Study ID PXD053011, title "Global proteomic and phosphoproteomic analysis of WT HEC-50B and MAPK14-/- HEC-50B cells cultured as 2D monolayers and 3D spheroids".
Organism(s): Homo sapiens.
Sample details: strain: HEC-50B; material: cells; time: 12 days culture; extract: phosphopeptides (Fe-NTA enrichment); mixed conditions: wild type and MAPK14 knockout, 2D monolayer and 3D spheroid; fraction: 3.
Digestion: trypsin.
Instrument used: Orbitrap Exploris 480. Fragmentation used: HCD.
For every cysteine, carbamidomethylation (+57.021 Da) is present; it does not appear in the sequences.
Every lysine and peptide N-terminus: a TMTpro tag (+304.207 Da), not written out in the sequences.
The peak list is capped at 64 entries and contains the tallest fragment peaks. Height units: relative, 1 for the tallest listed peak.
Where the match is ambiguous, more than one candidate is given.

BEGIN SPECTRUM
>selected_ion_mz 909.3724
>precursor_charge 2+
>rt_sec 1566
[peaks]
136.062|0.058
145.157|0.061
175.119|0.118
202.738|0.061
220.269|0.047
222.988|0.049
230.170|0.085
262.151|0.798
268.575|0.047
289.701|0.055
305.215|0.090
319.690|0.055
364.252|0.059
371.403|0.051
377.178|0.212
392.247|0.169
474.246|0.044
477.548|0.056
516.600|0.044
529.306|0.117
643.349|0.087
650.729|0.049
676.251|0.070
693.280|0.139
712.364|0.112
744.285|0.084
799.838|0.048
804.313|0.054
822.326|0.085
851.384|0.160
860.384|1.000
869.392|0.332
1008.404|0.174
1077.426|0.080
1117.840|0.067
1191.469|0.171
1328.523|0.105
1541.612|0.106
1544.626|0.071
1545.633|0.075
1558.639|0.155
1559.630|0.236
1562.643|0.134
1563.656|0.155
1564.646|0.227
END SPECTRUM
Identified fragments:
y1+ 175.119
y2+ 262.151
whole tag 305.215
a1+ 364.252
y3+ 377.178
b1+ 392.247
b2+ 529.306
b3+ 643.349
y6-NH3+ 676.251
y6+ 693.280
b4-H3PO4+ 712.364
y7-H2O+ 804.313
y7+ 822.326
p-H3PO4++ 860.384
y8+ 1008.404
y9-H3PO4+ 1077.426
y10-H3PO4+ 1191.469
y11-H3PO4+ 1328.523
Match: SHNS[Phospho]WENSDDSR
Confidence: firm
Other possibilities: -
Calculated monoisotopic mass: 1816.7338 Da
Explained intensity: 58%
Bonds covered: 9 of 11
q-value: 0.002
Source protein: Echinoderm microtubule-associated protein-like 4 (EML4, Q9HC35)
Protein positions: 181-192
Species: Homo sapiens
Neutral mass: 1816.730 Da
Stretches of unproven order: N7-D9